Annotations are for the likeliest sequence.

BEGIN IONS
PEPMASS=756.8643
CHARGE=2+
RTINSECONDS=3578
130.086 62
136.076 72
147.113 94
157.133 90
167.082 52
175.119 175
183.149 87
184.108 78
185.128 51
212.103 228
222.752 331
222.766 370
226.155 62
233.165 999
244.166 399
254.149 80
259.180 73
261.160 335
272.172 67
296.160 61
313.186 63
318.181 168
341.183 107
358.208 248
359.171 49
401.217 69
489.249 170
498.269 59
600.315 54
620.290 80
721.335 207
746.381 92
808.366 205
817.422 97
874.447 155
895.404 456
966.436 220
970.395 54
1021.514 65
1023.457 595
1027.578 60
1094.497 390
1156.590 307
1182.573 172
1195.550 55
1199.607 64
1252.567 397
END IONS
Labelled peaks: 147.11 -> y1 +K; 244.17 -> y2 +P; 358.21 -> y3 +N; 489.25 -> y4 +M; 620.29 -> y5 +M; 721.34 -> y6 +T; 808.37 -> y7 +S; 895.40 -> y8 +S; 966.44 -> y9 +A; 1023.46 -> y10 +G; 1094.50 -> y11 +A; 1195.55 -> y12 +T; 1252.57 -> y13 +G; 261.16 -> b2 +FL; 318.18 -> b3 +G; 130.09 -> y1-NH3; 226.16 -> y2-H2O; 341.18 -> y3-NH3; 401.22 -> b4-H2O; 600.32 -> b7-H2O; 233.17 -> a2; 184.11 -> NP-CO internal; 212.10 -> NP internal
Possible identities: {"FLGTAGASSTMMNPK": "99%"}
Calculated monoisotopic mass: 1511.7112 Da
Error: +1.9 ppm
Matched intensity: 67%
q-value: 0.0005
Protein match: 97 kDa heat shock protein (KK1_031484, A0A151RWH6)
Protein positions: 47-61
Order taken from the database: F1-L2

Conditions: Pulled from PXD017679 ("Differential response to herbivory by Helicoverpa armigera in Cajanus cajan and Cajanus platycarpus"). The sample originates from Cajanus cajan. The sample: material: leaf. The digesting enzyme was trypsin. Acquisition was done on Q Exactive HF.